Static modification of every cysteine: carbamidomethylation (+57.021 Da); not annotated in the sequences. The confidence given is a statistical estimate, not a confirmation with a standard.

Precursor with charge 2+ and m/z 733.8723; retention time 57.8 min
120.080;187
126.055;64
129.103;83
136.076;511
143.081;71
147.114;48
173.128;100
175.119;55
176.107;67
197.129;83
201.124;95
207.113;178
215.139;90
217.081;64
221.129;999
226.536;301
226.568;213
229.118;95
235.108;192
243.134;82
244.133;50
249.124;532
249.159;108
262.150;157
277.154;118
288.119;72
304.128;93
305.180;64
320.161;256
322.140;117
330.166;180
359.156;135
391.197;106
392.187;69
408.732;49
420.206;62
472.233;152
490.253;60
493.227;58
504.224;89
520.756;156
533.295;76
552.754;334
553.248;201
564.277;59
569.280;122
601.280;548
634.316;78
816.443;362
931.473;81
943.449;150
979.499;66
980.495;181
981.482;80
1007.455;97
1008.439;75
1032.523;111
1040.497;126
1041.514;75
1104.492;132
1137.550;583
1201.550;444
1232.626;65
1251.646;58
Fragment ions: 147.114 is y_1+; 305.180 is y_3+; 420.206 is y_4+; 533.295 is y_5+; 816.443 is y_8+; 408.732 is y_8++; 931.473 is y_9+; 1032.523 is y_10+; 1232.626 is y_12+; 235.108 is b_2+; 322.140 is b_3+; 129.103 is y_1-H2O+; 304.128 is b_3-H2O+; 207.113 is a_2+; 136.076 is imm. Y
ID: YASLTDPSVLDTGK - 0.99
PTMs: none | Monoisotopic mass: 1465.7300 Da | Precursor error: +0.0 ppm | Matched intensity: 20% | Bond coverage: 9 of 13 | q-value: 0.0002 | Observed mass: 1465.730 Da | Residues whose order the peaks leave open: Y1-A2, P7-V9, T12-G13
Another precursor seems to contribute: TFAATDIYLPPPM[+15.9949]EKDESR (3+, m/z 733.02): 175.119 is y_1+; 249.124 is b_2+; 262.150 is y_2+; 320.161 is b_3+; 391.197 is b_4+; 634.316 is y_5+; 1104.492 is y_9+; 1201.550 is y_10+

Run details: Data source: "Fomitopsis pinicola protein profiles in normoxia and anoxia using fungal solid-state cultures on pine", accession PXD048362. Sample source (organism): Fomitopsis pinicola. The proteins underwent trypsin digestion. What were the spectra measured on? Orbitrap Exploris 480.